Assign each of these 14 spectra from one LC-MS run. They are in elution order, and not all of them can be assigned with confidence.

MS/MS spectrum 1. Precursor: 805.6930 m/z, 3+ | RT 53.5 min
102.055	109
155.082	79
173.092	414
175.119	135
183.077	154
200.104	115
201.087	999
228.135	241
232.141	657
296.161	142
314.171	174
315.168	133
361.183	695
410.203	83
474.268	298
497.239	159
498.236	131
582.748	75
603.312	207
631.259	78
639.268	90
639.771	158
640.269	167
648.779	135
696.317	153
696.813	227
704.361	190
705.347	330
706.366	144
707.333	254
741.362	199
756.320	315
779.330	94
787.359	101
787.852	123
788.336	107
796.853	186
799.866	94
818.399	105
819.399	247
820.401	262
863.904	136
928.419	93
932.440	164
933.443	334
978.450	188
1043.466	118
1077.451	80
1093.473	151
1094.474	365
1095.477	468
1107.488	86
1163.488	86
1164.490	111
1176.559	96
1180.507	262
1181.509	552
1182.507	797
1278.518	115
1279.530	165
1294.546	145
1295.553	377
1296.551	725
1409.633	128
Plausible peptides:
* AEEETQQDQTYRDDSDAATLK picked at isotope +1 [0.75]
* another sequence or form [0.25]
Interpreted peaks: {"immonium E": 102.06, "a2": 173.09, "b2-H2O": 183.08, "b2": 201.09, "y14^2": 799.87, "y8": 820.40, "y15^2": 863.90, "y17^2": 978.45, "y19^2": 1107.49, "y20-NH3^2": 1163.49}

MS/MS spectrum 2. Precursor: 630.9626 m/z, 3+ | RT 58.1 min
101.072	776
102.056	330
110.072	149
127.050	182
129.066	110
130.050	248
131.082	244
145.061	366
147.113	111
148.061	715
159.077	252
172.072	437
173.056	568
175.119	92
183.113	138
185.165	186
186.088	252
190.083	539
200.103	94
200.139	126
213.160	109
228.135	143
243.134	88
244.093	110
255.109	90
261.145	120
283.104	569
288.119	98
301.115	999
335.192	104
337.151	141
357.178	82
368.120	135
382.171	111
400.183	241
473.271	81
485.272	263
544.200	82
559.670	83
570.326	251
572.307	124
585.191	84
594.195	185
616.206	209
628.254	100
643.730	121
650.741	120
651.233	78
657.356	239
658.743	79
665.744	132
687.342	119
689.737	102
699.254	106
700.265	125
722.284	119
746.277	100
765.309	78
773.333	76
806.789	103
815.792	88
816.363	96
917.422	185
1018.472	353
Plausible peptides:
* SAESAAQQVTTEDSPGPSK picked at isotope +1 [0.99]
Calculated monoisotopic mass: 1888.8650 Da; Stretches of unproven order: S1-A2, S4-Q8, P15-S18
Interpreted peaks: {"immonium Q": 101.07, "immonium E": 102.06, "a2": 131.08, "y1": 147.11, "b2": 159.08, "b3": 288.12, "y8-NH3^2": 400.18, "y5": 485.27, "y6": 572.31, "b7-NH3": 628.25, "y7": 687.34, "b8": 773.33, "y8": 816.36, "y9": 917.42, "y10": 1018.47}

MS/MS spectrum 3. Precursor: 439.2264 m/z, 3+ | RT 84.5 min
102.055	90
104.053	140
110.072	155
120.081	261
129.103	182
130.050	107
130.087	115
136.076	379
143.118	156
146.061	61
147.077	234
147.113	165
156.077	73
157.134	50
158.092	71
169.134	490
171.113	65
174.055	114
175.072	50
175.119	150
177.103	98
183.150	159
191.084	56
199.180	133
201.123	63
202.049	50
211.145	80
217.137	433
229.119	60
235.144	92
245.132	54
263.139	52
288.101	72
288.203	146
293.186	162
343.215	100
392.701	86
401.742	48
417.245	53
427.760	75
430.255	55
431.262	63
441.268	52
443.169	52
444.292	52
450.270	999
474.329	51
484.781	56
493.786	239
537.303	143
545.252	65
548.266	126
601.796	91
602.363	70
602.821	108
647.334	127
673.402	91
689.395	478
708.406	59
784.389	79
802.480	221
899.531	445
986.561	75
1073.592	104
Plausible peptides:
* ILDW[+3.9949]HVANTDK [0.40]
* another sequence or form [0.60]
Interpreted peaks: {"immonium H": 110.07, "y1-H2O": 129.10, "y1-NH3": 130.09, "y1": 147.11, "a2": 199.18, "y7^2": 392.70, "y9^2": 545.25, "y5": 548.27, "y10^2": 601.80, "y6": 647.33, "y7": 784.39}

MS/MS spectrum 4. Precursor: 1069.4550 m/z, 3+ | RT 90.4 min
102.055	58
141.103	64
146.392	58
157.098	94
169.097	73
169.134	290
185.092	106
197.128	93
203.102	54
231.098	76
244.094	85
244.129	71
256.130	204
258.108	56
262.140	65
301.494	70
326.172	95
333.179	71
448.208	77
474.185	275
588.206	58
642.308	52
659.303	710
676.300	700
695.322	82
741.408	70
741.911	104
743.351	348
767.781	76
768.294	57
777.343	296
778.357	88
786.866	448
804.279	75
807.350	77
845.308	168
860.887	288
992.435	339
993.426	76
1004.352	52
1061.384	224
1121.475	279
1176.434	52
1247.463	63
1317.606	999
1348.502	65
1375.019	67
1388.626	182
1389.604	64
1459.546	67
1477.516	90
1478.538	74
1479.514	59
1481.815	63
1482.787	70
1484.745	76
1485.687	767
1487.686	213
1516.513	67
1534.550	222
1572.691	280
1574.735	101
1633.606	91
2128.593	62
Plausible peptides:
* TEQDPNC[+57.0215]SETDAEGVSPAPVESQTPMDADK picked at isotope +1 [0.99]
Calculated monoisotopic mass: 3204.3347 Da; Stretches of unproven order: T1-E2, Q3-D4, P5-C7, S8-E9, T10-A12, P19-V20, S22-Q23, P25-M26, D29-K30
Interpreted peaks: {"immonium E": 102.06, "int(PA-CO)": 141.10, "int(GV)": 157.10, "int(PA)": 169.10, "int(PV-CO)": 169.13, "int(SP)": 185.09, "int(PV)": 197.13, "a2": 203.10, "b2": 231.10, "int(QD)": 244.09, "y2-H2O": 244.13, "int(SPA)": 256.13, "int(EQ)": 258.11, "y2": 262.14, "int(PVE)": 326.17, "y3": 333.18, "y4": 448.21, "b4": 474.19, "int(PNC[+57.0215]SE)": 588.21, "int(PVESQT)": 642.31, "y12^2": 659.30, "y6": 676.30, "y14^2": 743.35, "y7": 777.34, "y15-NH3^2": 778.36, "y15^2": 786.87, "b7": 845.31, "y9": 992.44, "b9": 1061.38, "y10": 1121.48, "y12": 1317.61, "b12": 1348.50, "y13": 1388.63, "b13-H2O": 1459.55, "b13": 1477.52, "y14": 1485.69, "b14": 1534.55, "y15": 1572.69, "b15": 1633.61}

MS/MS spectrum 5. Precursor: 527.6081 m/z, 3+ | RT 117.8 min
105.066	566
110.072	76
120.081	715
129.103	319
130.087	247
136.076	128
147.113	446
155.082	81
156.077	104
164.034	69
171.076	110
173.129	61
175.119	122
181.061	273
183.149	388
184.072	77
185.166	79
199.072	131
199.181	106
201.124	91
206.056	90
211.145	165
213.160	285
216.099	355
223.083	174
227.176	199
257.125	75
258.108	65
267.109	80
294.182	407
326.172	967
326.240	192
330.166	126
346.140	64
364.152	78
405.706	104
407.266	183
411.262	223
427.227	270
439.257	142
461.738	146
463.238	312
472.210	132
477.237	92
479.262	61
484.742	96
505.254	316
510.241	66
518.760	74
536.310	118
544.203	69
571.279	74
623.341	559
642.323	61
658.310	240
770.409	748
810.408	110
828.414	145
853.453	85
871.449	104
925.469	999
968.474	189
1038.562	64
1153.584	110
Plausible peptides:
* SQPIDIPGLSVC[+57.0215]HR picked at isotope +2 [0.99]
Calculated monoisotopic mass: 1577.7984 Da; Stretches of unproven order: S1-Q2, P3-I4, G8-L9, C12-H13
Interpreted peaks: {"immonium H": 110.07, "y1": 175.12, "b2-NH3": 199.07, "b2": 216.10, "int(PID)": 326.17, "y7-H2O^2": 405.71, "int(PIDI)": 439.26, "y8^2": 463.24, "y3": 472.21, "int(PIDIP)": 536.31, "y4": 571.28, "y5": 658.31, "y7-H2O": 810.41, "y7": 828.41, "y8": 925.47, "y9": 1038.56, "y10": 1153.58}

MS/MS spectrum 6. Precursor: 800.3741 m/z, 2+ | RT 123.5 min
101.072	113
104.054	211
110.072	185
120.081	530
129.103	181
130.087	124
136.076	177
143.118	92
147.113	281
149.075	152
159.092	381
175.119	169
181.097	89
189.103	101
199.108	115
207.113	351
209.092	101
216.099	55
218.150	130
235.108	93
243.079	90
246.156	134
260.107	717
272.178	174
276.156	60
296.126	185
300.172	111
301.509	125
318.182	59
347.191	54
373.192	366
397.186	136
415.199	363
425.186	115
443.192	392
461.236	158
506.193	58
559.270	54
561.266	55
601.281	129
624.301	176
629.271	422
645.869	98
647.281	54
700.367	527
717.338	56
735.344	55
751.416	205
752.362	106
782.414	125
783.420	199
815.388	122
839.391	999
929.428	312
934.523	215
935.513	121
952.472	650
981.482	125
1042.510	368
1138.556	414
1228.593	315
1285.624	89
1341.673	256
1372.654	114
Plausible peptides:
* EPSFWISQYNEAK picked at isotope +1 [0.90]
Calculated monoisotopic mass: 1597.7413 Da; Stretches of unproven order: E1-P2
Interpreted peaks: {"immonium Q": 101.07, "immonium F": 120.08, "y1-H2O": 129.10, "y1-NH3": 130.09, "immonium Y": 136.08, "y1": 147.11, "immonium W": 159.09, "a2": 199.11, "int(SF-CO)": 207.11, "b2-H2O": 209.09, "int(SQ)": 216.10, "y2": 218.15, "int(SF)": 235.11, "int(WI-CO)": 272.18, "b3-H2O": 296.13, "int(WI)": 300.17, "y3": 347.19, "b4-H2O": 443.19, "y4": 461.24, "y9-NH3^2": 561.27, "y5": 624.30, "b5-H2O": 629.27, "b5": 647.28, "y6": 752.36, "y7": 839.39, "y8": 952.47, "y9": 1138.56, "y10": 1285.62, "y11": 1372.65}

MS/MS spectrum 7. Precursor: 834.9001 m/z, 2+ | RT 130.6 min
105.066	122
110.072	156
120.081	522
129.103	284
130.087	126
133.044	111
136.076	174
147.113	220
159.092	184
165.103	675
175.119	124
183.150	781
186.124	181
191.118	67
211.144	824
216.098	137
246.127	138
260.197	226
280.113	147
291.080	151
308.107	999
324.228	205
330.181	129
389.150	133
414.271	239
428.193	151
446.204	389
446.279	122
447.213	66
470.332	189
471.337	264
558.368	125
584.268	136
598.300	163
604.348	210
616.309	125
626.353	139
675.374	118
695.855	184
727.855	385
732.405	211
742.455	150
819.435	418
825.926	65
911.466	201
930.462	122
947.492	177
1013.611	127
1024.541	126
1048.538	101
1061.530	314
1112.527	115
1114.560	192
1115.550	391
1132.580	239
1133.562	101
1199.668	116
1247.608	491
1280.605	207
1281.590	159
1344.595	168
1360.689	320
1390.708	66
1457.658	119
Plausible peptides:
* FC[+57.0215]IDANQSGAGTWLK picked at isotope +1 [0.99]
Calculated monoisotopic mass: 1666.7773 Da; Stretches of unproven order: F1-C2, G11-T12
Interpreted peaks: {"immonium F": 120.08, "y1-H2O": 129.10, "y1-NH3": 130.09, "immonium C(cam)": 133.04, "y1": 147.11, "immonium W": 159.09, "int(SGA)": 216.10, "y2": 260.20, "a2": 280.11, "b2": 308.11, "int(C[+57.0215]ID)": 389.15, "y3": 446.28, "y5": 604.35, "y6": 675.37, "y7": 732.41, "y8": 819.44, "y9-NH3": 930.46, "y9": 947.49, "y10": 1061.53, "y11-H2O": 1114.56, "y11-NH3": 1115.55, "y11": 1132.58, "y12": 1247.61, "y13": 1360.69}

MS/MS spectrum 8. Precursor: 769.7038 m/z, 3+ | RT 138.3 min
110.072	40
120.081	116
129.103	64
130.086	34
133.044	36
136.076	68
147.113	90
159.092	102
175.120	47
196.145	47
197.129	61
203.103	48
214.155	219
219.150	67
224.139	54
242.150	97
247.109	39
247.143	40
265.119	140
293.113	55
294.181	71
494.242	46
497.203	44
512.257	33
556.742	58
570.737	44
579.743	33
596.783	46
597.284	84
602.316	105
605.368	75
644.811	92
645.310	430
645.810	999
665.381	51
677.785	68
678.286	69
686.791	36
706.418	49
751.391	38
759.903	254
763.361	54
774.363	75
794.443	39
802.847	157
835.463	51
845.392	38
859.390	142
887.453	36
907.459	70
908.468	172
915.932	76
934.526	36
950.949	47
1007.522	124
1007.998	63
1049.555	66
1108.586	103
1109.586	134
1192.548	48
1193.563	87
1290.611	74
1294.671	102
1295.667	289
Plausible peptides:
* EYLC[+57.0215]NHHGFVDVETPTLFK picked at isotope +1 [0.99]
Calculated monoisotopic mass: 2305.0838 Da; Stretches of unproven order: E1-Y2, C4-F9, P15-L17
Interpreted peaks: {"immonium H": 110.07, "immonium F": 120.08, "y1-H2O": 129.10, "y1-NH3": 130.09, "immonium C(cam)": 133.04, "immonium Y": 136.08, "y1": 147.11, "a2": 265.12, "b2": 293.11, "y2": 294.18, "b8-H2O^2": 497.20, "b9-H2O^2": 570.74, "b9^2": 579.74, "y5": 605.37, "b11-H2O^2": 677.79, "b11-NH3^2": 678.29, "b11^2": 686.79, "y6": 706.42, "parent-H2O^3": 763.36, "y7": 835.46, "y8": 934.53, "y16^2": 950.95, "y9": 1049.56}

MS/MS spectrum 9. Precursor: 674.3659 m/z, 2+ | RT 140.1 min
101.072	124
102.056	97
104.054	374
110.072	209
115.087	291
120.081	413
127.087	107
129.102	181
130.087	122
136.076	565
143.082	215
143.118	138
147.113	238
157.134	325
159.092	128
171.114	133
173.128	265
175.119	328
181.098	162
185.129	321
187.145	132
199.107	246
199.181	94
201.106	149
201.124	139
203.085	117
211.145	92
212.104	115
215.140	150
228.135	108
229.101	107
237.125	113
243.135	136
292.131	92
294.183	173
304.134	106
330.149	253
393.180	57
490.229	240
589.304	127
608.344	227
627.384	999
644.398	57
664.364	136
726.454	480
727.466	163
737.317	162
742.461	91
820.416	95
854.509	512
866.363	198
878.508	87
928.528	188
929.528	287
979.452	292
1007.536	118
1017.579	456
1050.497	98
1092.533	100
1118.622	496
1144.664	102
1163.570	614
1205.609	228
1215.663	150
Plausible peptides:
* MPTYQVPEILR picked at isotope +1 [0.90]
Calculated monoisotopic mass: 1345.7064 Da; Stretches of unproven order: P7-L10
Interpreted peaks: {"immonium Q": 101.07, "immonium E": 102.06, "immonium M": 104.05, "immonium Y": 136.08, "y1": 175.12, "a2": 201.11, "b2": 229.10, "b3": 330.15, "int(TYQ)": 393.18, "int(PTYQ)": 490.23, "int(PTYQV)": 589.30, "y10^2": 608.34, "y5": 627.38, "y6": 726.45, "y7": 854.51, "y8": 1017.58, "y9": 1118.62}

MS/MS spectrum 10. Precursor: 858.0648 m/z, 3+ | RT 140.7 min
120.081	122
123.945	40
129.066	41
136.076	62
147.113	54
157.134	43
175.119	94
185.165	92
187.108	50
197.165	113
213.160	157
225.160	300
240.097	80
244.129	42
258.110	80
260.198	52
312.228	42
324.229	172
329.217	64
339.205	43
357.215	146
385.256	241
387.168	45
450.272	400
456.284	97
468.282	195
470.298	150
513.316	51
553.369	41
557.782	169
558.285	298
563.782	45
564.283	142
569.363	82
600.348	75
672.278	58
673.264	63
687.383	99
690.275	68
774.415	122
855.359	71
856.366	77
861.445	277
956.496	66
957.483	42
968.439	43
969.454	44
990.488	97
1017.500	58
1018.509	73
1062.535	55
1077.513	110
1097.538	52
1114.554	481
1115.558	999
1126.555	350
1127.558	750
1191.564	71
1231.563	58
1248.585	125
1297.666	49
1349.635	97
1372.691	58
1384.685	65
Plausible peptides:
* EQFGNNPFSSLTGNSESSSSQPLR picked at isotope +2 [0.99]
Calculated monoisotopic mass: 2569.1681 Da; Stretches of unproven order: E1-Q2, F3-L11, P22-L23
Interpreted peaks: {"immonium F": 120.08, "y1": 175.12, "b2-H2O": 240.10, "b2": 258.11, "int(QPL)": 339.21, "y3": 385.26, "b3-H2O": 387.17, "y4": 513.32, "y5": 600.35, "b6-H2O": 672.28, "b6-NH3": 673.26, "y6": 687.38, "y7": 774.42, "y8": 861.45, "y9": 990.49, "y10": 1077.51, "y11": 1191.56, "y12-NH3": 1231.56, "y12": 1248.59, "y13": 1349.64}

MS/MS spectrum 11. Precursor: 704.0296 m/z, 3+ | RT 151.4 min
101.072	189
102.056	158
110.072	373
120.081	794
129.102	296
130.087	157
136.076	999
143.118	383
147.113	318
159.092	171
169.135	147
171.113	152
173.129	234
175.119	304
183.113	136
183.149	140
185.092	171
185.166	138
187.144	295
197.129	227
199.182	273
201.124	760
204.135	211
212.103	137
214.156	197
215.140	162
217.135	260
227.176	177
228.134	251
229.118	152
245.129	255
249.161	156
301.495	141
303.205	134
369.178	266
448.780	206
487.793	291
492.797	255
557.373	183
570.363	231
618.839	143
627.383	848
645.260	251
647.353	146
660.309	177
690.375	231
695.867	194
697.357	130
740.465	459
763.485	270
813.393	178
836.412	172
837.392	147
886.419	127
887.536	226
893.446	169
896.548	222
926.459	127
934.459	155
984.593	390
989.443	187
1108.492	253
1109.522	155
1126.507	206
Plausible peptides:
* DLPSHN[+0.9840]SLSSSPFLGPGLVGK [0.80]
* another sequence or form [0.20]
Interpreted peaks: {"immonium H": 110.07, "immonium F": 120.08, "y1-H2O": 129.10, "y1-NH3": 130.09, "y1": 147.11, "a2": 201.12, "y2": 204.14, "int(GPG)": 212.10, "b2": 229.12, "y3": 303.21, "y10^2": 492.80, "y6": 570.36, "y7": 627.38, "y8": 740.47, "y9": 887.54, "y10": 984.59, "b11-H2O": 1108.49, "b11": 1126.51}

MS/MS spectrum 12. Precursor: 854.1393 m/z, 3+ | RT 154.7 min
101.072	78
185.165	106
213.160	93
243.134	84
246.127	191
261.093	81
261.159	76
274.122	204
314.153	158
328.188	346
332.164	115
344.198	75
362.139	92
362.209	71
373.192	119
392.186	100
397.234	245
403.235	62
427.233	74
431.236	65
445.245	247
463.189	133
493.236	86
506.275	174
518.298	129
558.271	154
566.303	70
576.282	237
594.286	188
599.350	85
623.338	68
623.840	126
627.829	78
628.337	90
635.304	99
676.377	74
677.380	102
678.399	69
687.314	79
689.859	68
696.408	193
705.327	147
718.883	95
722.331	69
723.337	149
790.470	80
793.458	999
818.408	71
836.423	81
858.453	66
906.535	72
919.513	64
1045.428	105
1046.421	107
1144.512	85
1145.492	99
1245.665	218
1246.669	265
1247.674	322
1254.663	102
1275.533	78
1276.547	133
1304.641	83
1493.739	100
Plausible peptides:
* C[+57.0215]LVTVERPALDISAQLPPPVQQK picked at isotope +1 [0.90]
Calculated monoisotopic mass: 2558.3890 Da; Stretches of unproven order: C1-L2, T4-R7, P8-D11, I12-Q15, P19-V20, Q21-K23
Interpreted peaks: {"immonium Q": 101.07, "a2": 246.13, "b2": 274.12, "b3": 373.19, "y7^2": 397.23, "y3": 403.24, "y5": 599.35, "b11^2": 627.83, "y6": 696.41, "b13-H2O^2": 718.88, "y7": 793.46, "b7": 858.45, "y8": 906.54, "b11": 1254.66}

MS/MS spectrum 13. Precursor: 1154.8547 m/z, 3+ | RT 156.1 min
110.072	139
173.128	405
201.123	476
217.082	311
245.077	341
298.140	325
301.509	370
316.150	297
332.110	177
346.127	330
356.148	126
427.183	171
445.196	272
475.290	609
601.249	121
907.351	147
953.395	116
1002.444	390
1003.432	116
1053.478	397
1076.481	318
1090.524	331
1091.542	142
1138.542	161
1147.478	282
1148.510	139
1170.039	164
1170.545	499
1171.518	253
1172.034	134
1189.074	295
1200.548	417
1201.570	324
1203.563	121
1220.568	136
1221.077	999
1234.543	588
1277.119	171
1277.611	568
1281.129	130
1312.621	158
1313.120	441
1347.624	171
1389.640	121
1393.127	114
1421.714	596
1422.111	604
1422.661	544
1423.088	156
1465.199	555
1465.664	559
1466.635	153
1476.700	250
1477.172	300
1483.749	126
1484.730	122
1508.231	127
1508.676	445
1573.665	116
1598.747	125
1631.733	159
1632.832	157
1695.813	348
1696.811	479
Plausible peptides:
* VTDESSGC[+57.0215]ALTC[+57.0215]AQ[+0.9840]FHPDGLIFGTGTM[+15.9949]DSQIK picked at isotope +2 [0.85]
* VTDESSGC[+57.0215]ALTC[+57.0215]AQFHPDGLIFGTGTM[+15.9949]DSQIK picked at isotope +3 [0.05]
The 1 Da shift has two readings: isotope or deamidation.
Calculated monoisotopic mass: 3459.5269 Da; Stretches of unproven order: V1-T2, S5-G7, A13-H16, G19-I21, G23-D28, S29-K32
Interpreted peaks, taking the likeliest candidate: {"immonium H": 110.07, "a2": 173.13, "b2": 201.12, "int(TD)": 217.08, "int(DE)": 245.08, "b3-H2O": 298.14, "b3": 316.15, "int(DES)": 332.11, "int(TDE)": 346.13, "b4-H2O": 427.18, "b4": 445.20, "y4": 475.29, "b6-H2O": 601.25, "b9": 907.35, "y10": 1053.48, "y20^2": 1090.52, "y21-CH4SO^2": 1138.54, "parent-NH3^3": 1148.51, "y21^2": 1170.55, "y11": 1200.55, "y22^2": 1221.08, "y23^2": 1277.61, "y24-CH4SO^2": 1281.13, "y24^2": 1313.12, "y25^2": 1393.13, "y14": 1483.75, "y28^2": 1508.68, "y15": 1598.75, "y16": 1695.81, "y16 M+1": 1696.81}

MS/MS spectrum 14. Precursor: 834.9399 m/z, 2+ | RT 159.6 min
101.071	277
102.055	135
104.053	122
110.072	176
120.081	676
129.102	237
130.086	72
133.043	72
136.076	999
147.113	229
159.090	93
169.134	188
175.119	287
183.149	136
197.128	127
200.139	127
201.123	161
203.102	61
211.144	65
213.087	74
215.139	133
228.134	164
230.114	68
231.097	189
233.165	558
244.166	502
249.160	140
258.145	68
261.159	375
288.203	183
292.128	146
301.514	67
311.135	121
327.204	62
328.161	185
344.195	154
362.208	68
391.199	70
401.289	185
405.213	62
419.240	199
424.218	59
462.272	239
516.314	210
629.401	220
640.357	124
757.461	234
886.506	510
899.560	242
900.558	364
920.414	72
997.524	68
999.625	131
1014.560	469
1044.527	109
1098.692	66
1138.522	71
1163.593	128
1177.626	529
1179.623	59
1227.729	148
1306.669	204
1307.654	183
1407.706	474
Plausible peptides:
* LFTEYQEQLDILR picked at isotope +1 [0.99]
Calculated monoisotopic mass: 1666.8566 Da; Stretches of unproven order: L1-F2
Interpreted peaks: {"immonium Q": 101.07, "immonium E": 102.06, "immonium F": 120.08, "immonium Y": 136.08, "y1": 175.12, "int(TE-CO)": 203.10, "int(TE-H2O)": 213.09, "int(TE)": 231.10, "a2": 233.17, "b2": 261.16, "y2": 288.20, "int(YQ)": 292.13, "b3-H2O": 344.20, "b3": 362.21, "y3": 401.29, "y4": 516.31, "y5": 629.40, "y6": 757.46, "y7": 886.51, "y8-NH3": 997.52, "y8": 1014.56, "y9": 1177.63, "y10": 1306.67, "y11": 1407.71}

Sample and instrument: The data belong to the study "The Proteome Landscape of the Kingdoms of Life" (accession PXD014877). A survey of the proteomes of about 100 taxonomically diverse organisms from all kingdoms of life (bacteria, archaea, protists, fungi, plants, animals), measured with one standardized workflow using a microstructured chromatography column. Eukaryotic digests were split into 8 high-pH reversed-phase fractions, while prokaryotes were measured as single runs. The data are used to compare proteome composition across species and to train peptide property prediction. The sample: organism: Gallus gallus; fraction: high-pH fraction 7. Peptides were produced with trypsin as the protease. Precursors were fragmented using HCD; instrument: Q Exactive.